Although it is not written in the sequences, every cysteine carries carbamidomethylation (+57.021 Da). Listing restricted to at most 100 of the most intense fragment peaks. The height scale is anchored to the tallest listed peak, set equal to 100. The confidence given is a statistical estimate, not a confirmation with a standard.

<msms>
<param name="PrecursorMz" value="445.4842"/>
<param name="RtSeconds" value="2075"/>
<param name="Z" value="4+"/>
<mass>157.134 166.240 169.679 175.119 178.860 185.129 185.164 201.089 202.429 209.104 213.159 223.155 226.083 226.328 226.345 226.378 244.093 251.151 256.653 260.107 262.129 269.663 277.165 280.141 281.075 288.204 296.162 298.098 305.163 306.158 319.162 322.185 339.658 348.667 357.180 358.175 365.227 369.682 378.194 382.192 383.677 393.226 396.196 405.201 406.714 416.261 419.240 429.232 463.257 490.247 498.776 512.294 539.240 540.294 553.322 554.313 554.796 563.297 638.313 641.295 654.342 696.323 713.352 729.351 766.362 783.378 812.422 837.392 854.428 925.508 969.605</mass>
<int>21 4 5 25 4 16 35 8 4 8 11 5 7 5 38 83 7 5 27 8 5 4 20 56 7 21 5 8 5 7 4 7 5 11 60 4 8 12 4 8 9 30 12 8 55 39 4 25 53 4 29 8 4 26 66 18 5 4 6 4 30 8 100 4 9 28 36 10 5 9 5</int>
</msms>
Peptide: AAHIFNEALVCHQIR - 0.99
Formula: C78H123N25O21S | Theoretical neutral mass: 1777.9046 Da | Precursor mass error: +1.7 ppm | Matched intensity: 71% | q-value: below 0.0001 | Organism: Homo sapiens | Precursor neutral mass: 1777.908 Da
Interpreted peaks: 175.12 = y1; 288.20 = y2; 416.26 = y3; 553.32 = y4; 277.17 = y4^2; 713.35 = y5; 357.18 = y5^2; 812.42 = y6; 406.71 = y6^2; 925.51 = y7; 463.26 = y7^2; 498.78 = y8^2; 563.30 = y9^2; 280.14 = b3; 393.23 = b4; 540.29 = b5; 654.34 = b6; 783.38 = b7; 696.32 = y5-NH3; 348.67 = y5-NH3^2; 262.13 = b3-H2O; 319.16 = b6-NH3^2; 383.68 = b7-NH3^2; 837.39 = b8-NH3; 157.13 = int AL-CO; 185.13 = int AL; 185.16 = int LV-CO; 201.09 = int EA; 209.10 = int AH; 213.16 = int LV; 223.16 = int HI-CO; 226.08 = int NE-H2O; 244.09 = int NE; 251.15 = int HI; 260.11 = int VC; 298.10 = int CH; 322.19 = int AHI; 539.24 = int CHQI

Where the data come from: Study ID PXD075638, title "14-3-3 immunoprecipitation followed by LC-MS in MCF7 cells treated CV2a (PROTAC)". The origin of the sample is Homo sapiens. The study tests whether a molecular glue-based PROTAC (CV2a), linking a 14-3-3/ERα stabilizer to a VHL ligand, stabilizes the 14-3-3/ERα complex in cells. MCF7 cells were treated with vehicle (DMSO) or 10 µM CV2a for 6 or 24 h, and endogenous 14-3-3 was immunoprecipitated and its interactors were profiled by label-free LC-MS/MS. Sample conditions: strain: MCF7; material: cells; extract: pan-14-3-3 immunoprecipitation. The protease used was trypsin. Data were collected with HCD fragmentation on Orbitrap Exploris 480.